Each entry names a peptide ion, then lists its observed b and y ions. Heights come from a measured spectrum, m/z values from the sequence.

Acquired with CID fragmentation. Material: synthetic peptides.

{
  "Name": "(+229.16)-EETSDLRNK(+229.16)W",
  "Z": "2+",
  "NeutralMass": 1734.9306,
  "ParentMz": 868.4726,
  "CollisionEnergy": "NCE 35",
  "data": [[359.21, 5, "b1+"], [473.30, 11, "y5++"], [488.26, 8, "b2+"], [562.36, 5, "y2+"], [587.80, 1, "b8++"], [589.30, 4, "b3+"], [624.85, 7, "y8++"], [676.40, 9, "y3+"], [689.37, 13, "y9++"], [766.43, 18, "b9++"], [791.36, 100, "b5+"], [832.50, 6, "y4+"], [904.45, 2, "b6+"], [945.58, 93, "y5+"], [1060.55, 6, "b7+"], [1147.64, 3, "y7+"], [1174.59, 2, "b8+"], [1248.69, 7, "y8+"], [1377.73, 4, "y9+"]]
}

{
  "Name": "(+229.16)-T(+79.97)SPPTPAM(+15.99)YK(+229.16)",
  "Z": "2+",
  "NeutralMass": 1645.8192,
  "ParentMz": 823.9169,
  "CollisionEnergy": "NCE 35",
  "data": [[376.28, 9, "y1+"], [411.18, 30, "b1+"], [427.74, 1, "y5++"], [498.22, 24, "b2+"], [539.34, 8, "y2+"], [575.31, 17, "y8++"], [595.27, 6, "b3+"], [618.83, 4, "y9++"], [686.37, 6, "y3+"], [692.32, 1, "b4+"], [757.41, 9, "y4+"], [793.37, 30, "b5+"], [854.46, 30, "y5+"], [955.51, 3, "y6+"], [961.46, 4, "b7+"], [1052.56, 11, "y7+"], [1108.49, 2, "b8+"], [1149.62, 100, "y8+"], [1236.65, 53, "y9+"], [1271.56, 5, "b9+"]]
}

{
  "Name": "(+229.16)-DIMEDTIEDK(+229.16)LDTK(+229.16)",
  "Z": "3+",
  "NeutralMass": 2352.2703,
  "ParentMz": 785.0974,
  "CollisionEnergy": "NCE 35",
  "data": [[296.68, 1, "y3++"], [345.20, 16, "b1+"], [376.28, 32, "y1+"], [458.28, 10, "b2+"], [477.32, 61, "y2+"], [531.85, 91, "y5++"], [589.32, 23, "b3+"], [592.35, 10, "y3+"], [653.88, 11, "y7++"], [705.43, 14, "y4+"], [710.43, 9, "y8++"], [718.36, 16, "b4+"], [760.95, 51, "y9++"], [818.46, 11, "y10++"], [824.93, 14, "b10++"], [833.39, 37, "b5+"], [881.47, 9, "b11++"], [882.99, 13, "y11++"], [934.44, 7, "b6+"], [938.98, 100, "b12++"], [948.51, 27, "y12++"], [989.51, 7, "b13++"], [1005.05, 23, "y13++"], [1047.52, 6, "b7+"], [1062.69, 26, "y5+"], [1176.57, 14, "b8+"], [1177.72, 8, "y6+"], [1291.59, 30, "b9+"], [1306.76, 1, "y7+"], [1419.85, 1, "y8+"]]
}

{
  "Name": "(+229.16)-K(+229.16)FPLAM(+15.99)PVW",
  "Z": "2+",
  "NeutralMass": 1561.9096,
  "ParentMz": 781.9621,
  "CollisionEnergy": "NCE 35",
  "data": [[401.22, 7, "y3+"], [472.82, 4, "b4++"], [508.34, 13, "b5++"], [548.25, 2, "y4+"], [581.86, 41, "b6++"], [587.43, 5, "b1+"], [630.38, 3, "b7++"], [679.92, 100, "b8++"], [734.50, 8, "b2+"], [829.43, 3, "y7+"], [944.63, 5, "b4+"], [976.50, 3, "y8+"], [1015.67, 10, "b5+"], [1162.71, 21, "b6+"]]
}

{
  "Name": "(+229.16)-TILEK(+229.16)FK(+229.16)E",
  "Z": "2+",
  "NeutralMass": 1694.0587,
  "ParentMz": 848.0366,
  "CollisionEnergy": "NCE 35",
  "data": [[331.22, 8, "b1+"], [444.30, 14, "b2+"], [505.32, 30, "y2+"], [522.35, 2, "b5++"], [557.39, 12, "b3+"], [569.85, 4, "y5++"], [595.88, 2, "b6++"], [626.39, 7, "y6++"], [652.39, 23, "y3+"], [682.93, 14, "y7++"], [686.43, 22, "b4+"], [774.51, 100, "b7++"], [1009.64, 26, "y4+"], [1043.69, 15, "b5+"], [1138.69, 14, "y5+"], [1190.75, 10, "b6+"], [1251.77, 19, "y6+"], [1364.86, 12, "y7+"]]
}

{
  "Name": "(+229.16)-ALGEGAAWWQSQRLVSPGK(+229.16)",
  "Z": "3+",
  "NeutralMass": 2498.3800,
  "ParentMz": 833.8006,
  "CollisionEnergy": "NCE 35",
  "data": [[301.21, 18, "b1+"], [376.28, 20, "y1+"], [414.29, 20, "b2+"], [415.27, 2, "y6++"], [433.30, 8, "y2+"], [471.31, 10, "b3+"], [493.32, 2, "y7++"], [530.35, 63, "y3+"], [557.35, 4, "y8++"], [600.36, 33, "b4+"], [617.38, 55, "y4+"], [657.38, 12, "b5+"], [664.90, 8, "y10++"], [716.45, 18, "y5+"], [728.41, 16, "b6+"], [799.45, 41, "b7+"], [835.93, 8, "b13++"], [850.98, 16, "y12++"], [886.49, 20, "y13++"], [892.48, 20, "b14++"], [922.01, 8, "y14++"], [942.01, 35, "b15++"], [950.52, 75, "y15++"], [985.64, 61, "y7+"], [1015.04, 10, "y16++"], [1043.56, 63, "y17++"], [1062.56, 12, "b18++"], [1100.10, 61, "y18++"], [1171.61, 100, "b9+"], [1200.73, 4, "y9+"], [1299.67, 10, "b10+"], [1328.78, 2, "y10+"], [1386.70, 4, "b11+"], [1514.86, 4, "y11+"], [1670.86, 2, "b13+"], [1700.94, 2, "y12+"], [1883.01, 4, "b15+"], [1970.04, 4, "b16+"]]
}

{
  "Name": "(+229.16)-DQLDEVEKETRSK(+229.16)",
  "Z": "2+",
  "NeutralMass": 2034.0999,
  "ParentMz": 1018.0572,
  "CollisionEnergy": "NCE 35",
  "data": [[376.28, 18, "y1+"], [463.31, 30, "y2+"], [473.26, 11, "b2+"], [489.30, 2, "y6++"], [586.34, 13, "b3+"], [603.36, 9, "y8++"], [658.33, 1, "b9++"], [667.88, 1, "y9++"], [701.37, 7, "b4+"], [720.46, 100, "y4+"], [725.39, 2, "y10++"], [786.91, 1, "b11++"], [830.41, 8, "b5+"], [845.96, 5, "y12++"], [849.50, 1, "y5+"], [929.48, 20, "b6+"], [977.59, 11, "y6+"], [1058.52, 1, "b7+"], [1106.64, 13, "y7+"], [1205.71, 2, "y8+"], [1315.66, 71, "b9+"], [1334.75, 4, "y9+"], [1416.71, 1, "b10+"], [1449.77, 8, "y10+"], [1572.81, 9, "b11+"], [1659.84, 6, "b12+"]]
}

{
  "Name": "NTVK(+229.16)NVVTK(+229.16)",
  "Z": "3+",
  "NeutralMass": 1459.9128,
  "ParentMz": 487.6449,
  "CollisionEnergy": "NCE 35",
  "data": [[216.10, 2, "b2+"], [288.70, 1, "y3++"], [315.17, 3, "b3+"], [336.72, 2, "b4++"], [338.23, 1, "y4++"], [376.28, 24, "y1+"], [393.74, 6, "b5++"], [395.26, 4, "y5++"], [443.27, 100, "b6++"], [477.32, 54, "y2+"], [543.33, 8, "b8++"], [573.88, 13, "y6++"], [576.39, 73, "y3+"], [623.42, 5, "y7++"], [672.42, 4, "b4+"], [673.94, 3, "y8++"], [675.46, 3, "y4+"], [789.50, 3, "y5+"]]
}

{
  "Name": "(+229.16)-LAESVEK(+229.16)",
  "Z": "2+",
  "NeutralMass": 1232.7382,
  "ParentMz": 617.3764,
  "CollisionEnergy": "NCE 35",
  "data": [[343.25, 49, "b1+"], [346.21, 5, "y4++"], [376.28, 100, "y1+"], [410.73, 3, "y5++"], [414.29, 41, "b2+"], [446.25, 7, "y6++"], [505.32, 57, "y2+"], [543.33, 92, "b3+"], [604.39, 41, "y3+"], [630.37, 23, "b4+"], [691.42, 92, "y4+"], [729.43, 28, "b5+"], [820.46, 39, "y5+"], [858.48, 72, "b6+"], [891.50, 97, "y6+"]]
}

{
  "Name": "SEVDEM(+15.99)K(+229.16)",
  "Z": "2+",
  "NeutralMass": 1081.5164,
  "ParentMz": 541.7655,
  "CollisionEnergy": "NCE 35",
  "data": [[217.08, 22, "b2+"], [316.15, 11, "b3+"], [376.28, 33, "y1+"], [384.19, 40, "y4++"], [431.18, 10, "b4+"], [433.73, 100, "y5++"], [498.25, 2, "y6++"], [523.31, 44, "y2+"], [560.22, 11, "b5+"], [652.35, 19, "y3+"], [707.26, 9, "b6+"], [767.38, 55, "y4+"], [866.45, 11, "y5+"]]
}

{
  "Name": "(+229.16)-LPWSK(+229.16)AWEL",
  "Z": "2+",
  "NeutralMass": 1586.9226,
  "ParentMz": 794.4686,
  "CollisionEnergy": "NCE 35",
  "data": [[343.25, 36, "b1+"], [535.84, 11, "b5++"], [571.36, 12, "b6++"], [623.35, 17, "y8++"], [626.39, 3, "b3+"], [664.40, 31, "b7++"], [713.42, 2, "b4+"], [728.92, 53, "b8++"], [875.52, 4, "y5+"], [962.55, 9, "y6+"], [1141.71, 1, "b6+"], [1148.63, 3, "y7+"], [1245.68, 100, "y8+"]]
}